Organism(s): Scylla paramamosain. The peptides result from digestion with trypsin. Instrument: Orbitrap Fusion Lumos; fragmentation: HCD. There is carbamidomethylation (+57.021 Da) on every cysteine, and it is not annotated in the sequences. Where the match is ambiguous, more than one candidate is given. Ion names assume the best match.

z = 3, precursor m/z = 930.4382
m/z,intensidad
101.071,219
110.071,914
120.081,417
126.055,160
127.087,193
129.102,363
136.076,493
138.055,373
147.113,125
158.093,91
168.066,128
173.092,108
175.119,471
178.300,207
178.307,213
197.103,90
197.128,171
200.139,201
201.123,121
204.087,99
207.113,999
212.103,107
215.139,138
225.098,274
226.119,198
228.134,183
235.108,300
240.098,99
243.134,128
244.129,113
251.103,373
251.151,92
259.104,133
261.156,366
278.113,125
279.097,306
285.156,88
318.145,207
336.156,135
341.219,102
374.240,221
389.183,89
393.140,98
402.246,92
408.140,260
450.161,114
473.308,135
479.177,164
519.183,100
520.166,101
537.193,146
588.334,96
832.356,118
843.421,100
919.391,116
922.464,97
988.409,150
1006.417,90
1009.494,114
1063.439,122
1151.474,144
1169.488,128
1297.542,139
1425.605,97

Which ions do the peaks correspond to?
y1 +K 147.113 | y2 +N 261.156 | y3 +L 374.240 | y4 +V 473.308 | y5 +D 588.334 | y8 +GNY 922.464 | y9 +S 1009.494 | b2 +SF 235.108 | b3 +T 336.156 | b8 832.356 | b9 +S 919.391 | b10 +S 1006.417 | b11 +Y 1169.488 | b12 +Q 1297.542 | b13 +Q 1425.605 | y1-H2O 129.102 | y2-NH3 244.129 | b3-H2O 318.145 | b4-H2O 389.183 | b10-H2O 988.409 | b11-H2O 1151.474 | a2 207.113 | int. TA 173.092 | int. SH-CO 197.103 | int. LN-CO 200.139 | int. LS 201.123 | int. IE-CO 215.139 | int. SH 225.098 | int. LN 228.134 | int. IE 243.134 | int. SY 251.103 | int. SGN 259.104 | int. NY 278.113 | int. YD 279.097 | int. NYD 393.140 | int. GNYD 450.161 | Imm-Q 101.071 | Imm-H 110.071 | Imm-F 120.081 | Imm-Y 136.076

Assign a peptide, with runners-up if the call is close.
SFTANSSHSSYQQIELSGNYDVLNK (confidence 0.99)

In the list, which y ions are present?
y1, y2, y3, y4, y5, y8 and y9.

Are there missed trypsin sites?
It has none.

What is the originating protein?
Discoidal lipoprotein and beta-glucan binding protein (A0A7T1ND56), residues 3528 to 3552 (other genes whose proteins hold it: 1).